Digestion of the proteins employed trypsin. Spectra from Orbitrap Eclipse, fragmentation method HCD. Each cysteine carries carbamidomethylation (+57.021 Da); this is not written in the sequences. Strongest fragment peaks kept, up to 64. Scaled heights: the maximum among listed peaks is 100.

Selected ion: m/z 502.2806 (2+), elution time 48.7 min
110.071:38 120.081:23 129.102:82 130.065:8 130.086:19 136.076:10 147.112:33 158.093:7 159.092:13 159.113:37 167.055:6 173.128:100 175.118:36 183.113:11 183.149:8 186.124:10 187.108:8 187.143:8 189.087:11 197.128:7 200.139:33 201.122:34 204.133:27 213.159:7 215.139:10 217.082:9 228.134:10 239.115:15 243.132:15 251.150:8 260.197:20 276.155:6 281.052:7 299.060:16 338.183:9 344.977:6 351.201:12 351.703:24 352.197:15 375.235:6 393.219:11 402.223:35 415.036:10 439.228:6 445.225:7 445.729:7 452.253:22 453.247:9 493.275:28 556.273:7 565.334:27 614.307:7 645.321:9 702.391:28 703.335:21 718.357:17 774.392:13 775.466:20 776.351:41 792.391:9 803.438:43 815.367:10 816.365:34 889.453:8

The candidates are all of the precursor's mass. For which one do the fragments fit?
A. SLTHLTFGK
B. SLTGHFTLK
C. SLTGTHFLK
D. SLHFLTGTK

Choose A, SLTHLTFGK.

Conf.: almost certain, 99%
Marked peaks: y1 = 147.112 | y2 = 204.133 | y3 = 351.201 | y4 = 452.253 | y5 = 565.334 | y6 = 702.391 | y6++ = 351.703 | y7 = 803.438 | y7++ = 402.223 | b2 = 201.122 | b4 = 439.228 | y1-H2O = 129.102 | y1-NH3 = 130.086 | y2-H2O = 186.124 | y2-NH3 = 187.108 | y7-H2O++ = 393.219 | b2-H2O = 183.113 | a2 = 173.128 | parent-H2O++ = 493.275 | internal LT-CO = 187.143 | internal LT-H2O = 197.128 | internal LT = 215.139 | internal TH = 239.115 | internal HL = 251.150 | internal LTH = 352.197 | internal THLT = 453.247 | Imm-H = 110.071 | Imm-F = 120.081